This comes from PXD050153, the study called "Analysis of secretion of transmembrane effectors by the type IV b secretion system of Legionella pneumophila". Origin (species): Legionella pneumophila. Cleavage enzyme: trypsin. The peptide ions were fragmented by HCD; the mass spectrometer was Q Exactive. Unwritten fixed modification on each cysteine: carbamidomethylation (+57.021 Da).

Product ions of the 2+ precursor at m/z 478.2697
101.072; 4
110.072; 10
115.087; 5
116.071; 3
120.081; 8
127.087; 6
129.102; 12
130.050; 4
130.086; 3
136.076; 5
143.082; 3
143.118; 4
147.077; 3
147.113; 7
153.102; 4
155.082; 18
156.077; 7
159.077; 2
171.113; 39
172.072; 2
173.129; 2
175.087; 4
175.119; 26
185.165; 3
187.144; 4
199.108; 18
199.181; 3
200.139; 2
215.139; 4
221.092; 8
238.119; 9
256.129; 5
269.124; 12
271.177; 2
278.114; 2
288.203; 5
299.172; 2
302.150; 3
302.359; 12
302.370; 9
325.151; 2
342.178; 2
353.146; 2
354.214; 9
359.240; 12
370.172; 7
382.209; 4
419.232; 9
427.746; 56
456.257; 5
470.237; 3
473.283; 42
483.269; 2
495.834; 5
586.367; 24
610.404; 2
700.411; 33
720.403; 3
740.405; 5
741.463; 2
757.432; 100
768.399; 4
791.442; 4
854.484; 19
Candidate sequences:
  TPGNINAIR (99%)
PTMs: none
Molecular formula: C40H70N14O13
Monoisotopic mass: 954.5247 Da
Share of listed intensity explained: 72%
Bond coverage: 8 of 8
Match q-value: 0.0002
Source protein: Cell shape-determining protein MreB (mreB_1, A0A0C9N220)
Species: Legionella pneumophila
Measured neutral mass: 954.525 Da
Order not fixed by the main ion series: none
Peak assignments: 757.432 -> y7; 427.746 -> y8 2+; 473.283 -> y4; 171.113 -> a2; 700.411 -> y6; 175.119 -> y1; 586.367 -> y5; 854.484 -> y8; 199.108 -> b2; 155.082 -> PG internal; 269.124 -> PGN internal; 359.240 -> y3; 419.232 -> y8-NH3 2+; 238.119 -> b3-H2O; 370.172 -> b4; 127.087 -> PG-CO internal; 256.129 -> b3; 288.203 -> y2; 456.257 -> y4-NH3; 740.405 -> y7-NH3; 382.209 -> PGNI internal; 353.146 -> b4-NH3; 172.072 -> GN internal; 271.177 -> y2-NH3; 342.178 -> a4; 299.172 -> INA internal